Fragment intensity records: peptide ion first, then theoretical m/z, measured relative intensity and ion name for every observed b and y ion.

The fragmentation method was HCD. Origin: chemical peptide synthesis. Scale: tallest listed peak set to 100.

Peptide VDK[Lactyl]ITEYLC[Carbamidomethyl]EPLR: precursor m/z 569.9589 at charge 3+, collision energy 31
175.119 90 y1
215.103 5 b2
288.203 15 y2
379.700 1 b6++
385.256 100 y3
394.210 3 y6++
415.219 60 b3
461.232 3 b7++
514.298 71 y4
517.774 2 b8++
528.303 31 b4
758.393 36 b6
767.379 4 b12++
804.901 1 y12++
921.456 23 b7
950.476 6 y7
1034.540 2 b8

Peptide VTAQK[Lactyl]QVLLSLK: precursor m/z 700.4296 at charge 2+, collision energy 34
147.113 87 y1
201.123 79 b2
260.197 36 y2
347.229 100 y3
460.313 84 y4

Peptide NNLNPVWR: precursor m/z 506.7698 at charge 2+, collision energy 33
175.119 30 y1
229.093 52 b2
279.163 6 y4++
342.177 18 b3
361.198 14 y2
456.220 1 b4
460.267 5 y3
557.319 100 y4
671.362 68 y5
784.446 46 y6
898.489 3 y7

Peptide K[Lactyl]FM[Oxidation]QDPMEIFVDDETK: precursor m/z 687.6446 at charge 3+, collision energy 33
147.113 19 y1
248.160 29 y2
304.132 3 y5++
348.192 13 b2
369.660 25 b5++
377.203 13 y3
418.186 52 b6++
492.230 31 y4
495.227 21 b3
607.257 55 y5
623.286 14 b4
706.325 74 y6
738.313 97 b5
835.365 16 b6
853.394 100 y7
966.406 15 b7
966.478 32 y8
1095.448 20 b8
1095.520 7 y9

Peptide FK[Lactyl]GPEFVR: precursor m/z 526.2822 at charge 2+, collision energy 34
175.119 11 y1
274.187 2 y2
324.179 3 y5++
348.192 8 b2
405.213 4 b3
421.256 5 y3
452.748 4 y7++
502.266 1 b4
550.298 1 y4
647.351 16 y5
704.373 100 y6
877.445 1 b7
904.489 12 y7

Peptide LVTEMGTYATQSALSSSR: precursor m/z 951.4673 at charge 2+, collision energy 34
175.119 34 y1
213.160 34 b2
262.151 6 y2
314.207 16 b3
349.183 11 y3
436.215 21 y4
443.250 13 b4
549.299 12 y5
574.291 5 b5
620.336 9 y6
707.368 25 y7
835.427 20 y8
936.474 52 y9
1007.512 71 y10
1170.575 60 y11
1271.623 35 y12
1328.644 100 y13
1459.685 35 y14
1588.727 11 y15
1689.775 16 y16

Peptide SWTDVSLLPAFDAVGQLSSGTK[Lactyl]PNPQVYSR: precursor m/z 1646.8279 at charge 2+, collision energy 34
175.119 30 y1
262.151 15 y2
274.119 35 b2
425.214 33 y3
490.193 13 b4
589.262 13 b5
749.394 37 y6
789.378 12 b7
960.490 100 y8
1160.606 22 y9
1405.707 15 y12
1790.903 31 y16

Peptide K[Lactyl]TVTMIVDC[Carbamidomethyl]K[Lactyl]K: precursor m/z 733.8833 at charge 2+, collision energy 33
147.113 76 y1
347.229 100 y2
633.328 92 b5
746.412 9 b6

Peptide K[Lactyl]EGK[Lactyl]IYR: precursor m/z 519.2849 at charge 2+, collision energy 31
175.119 24 y1
294.155 7 b4++
326.195 1 y4++
330.166 23 b2
338.182 19 y2
354.706 1 y5++
387.187 10 b3
451.266 18 y3
651.382 6 y4
700.388 1 b5
708.404 100 y5
837.446 52 y6

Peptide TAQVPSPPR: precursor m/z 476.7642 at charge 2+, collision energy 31
173.092 25 b2
175.119 41 y1
277.158 10 y5++
301.151 37 b3
326.692 1 y6++
369.224 10 y3
400.219 20 b4
456.257 1 y4
497.272 5 b5
553.309 100 y5
652.378 19 y6
780.436 9 y7

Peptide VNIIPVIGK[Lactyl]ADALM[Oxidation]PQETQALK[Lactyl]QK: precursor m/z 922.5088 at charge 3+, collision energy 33
147.113 7 y1
214.119 100 b2
275.171 6 y2
327.203 85 b3
440.287 11 b4
475.287 18 y3
537.340 2 b5
588.372 10 y4
621.838 17 y10++
636.408 4 b6
659.409 9 y5
695.356 2 y11++
749.492 2 b7
787.467 5 y6
888.515 12 y7
1017.557 14 y8
1145.616 4 y9
1163.620 3 y20++
1242.669 73 y10
1263.731 5 b12
1389.704 7 y11
1502.788 4 y12
1573.825 2 y13
1688.852 2 y14
1759.890 2 y15

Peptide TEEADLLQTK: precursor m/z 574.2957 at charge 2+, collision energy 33
147.113 16 y1
231.098 86 b2
248.160 18 y2
359.211 2 y6++
360.140 16 b3
376.219 29 y3
489.303 27 y4
546.204 3 b5
602.387 31 y5
717.414 31 y6
788.451 51 y7
917.494 100 y8
1046.536 7 y9

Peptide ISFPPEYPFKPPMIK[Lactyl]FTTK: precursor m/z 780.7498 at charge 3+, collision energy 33
147.113 29 y1
201.123 29 b2
348.192 9 b3
349.208 9 y3
445.245 9 b4
496.277 12 y4
519.289 12 y8++
567.815 55 y9++
696.393 15 y5
753.923 9 y12++
766.386 9 b13++
809.477 11 y6
835.455 17 y13++
948.502 38 y15++
997.029 78 y16++
1037.570 23 y8
1134.623 100 y9
1506.839 22 y12